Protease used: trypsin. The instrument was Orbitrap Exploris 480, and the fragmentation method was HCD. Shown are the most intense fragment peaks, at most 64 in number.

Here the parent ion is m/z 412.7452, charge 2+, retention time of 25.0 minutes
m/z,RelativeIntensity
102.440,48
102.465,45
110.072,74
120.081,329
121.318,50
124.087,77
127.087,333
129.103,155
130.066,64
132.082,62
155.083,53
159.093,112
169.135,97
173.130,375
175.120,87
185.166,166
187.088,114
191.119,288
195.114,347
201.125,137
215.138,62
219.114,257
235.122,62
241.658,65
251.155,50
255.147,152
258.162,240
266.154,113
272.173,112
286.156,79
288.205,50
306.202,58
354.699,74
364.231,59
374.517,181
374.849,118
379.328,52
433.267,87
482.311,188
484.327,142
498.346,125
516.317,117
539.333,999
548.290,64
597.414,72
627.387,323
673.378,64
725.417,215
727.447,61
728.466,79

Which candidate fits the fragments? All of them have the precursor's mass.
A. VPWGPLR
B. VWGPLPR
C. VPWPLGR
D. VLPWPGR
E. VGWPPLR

(B)
Number of matched b and y ions: 3 for A, 7 for B, 2 for C, 2 for D and 5 for E.

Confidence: confident, 98%
What each peak is: imm(W) (159.09); y1 (175.12); y4(2+) (241.66); y2-NH3 (255.15); a2 (258.16); y2 (272.17); b2 (286.16); y6-NH3(2+) (354.70); y4 (482.31); y5 (539.33); y6 (725.42)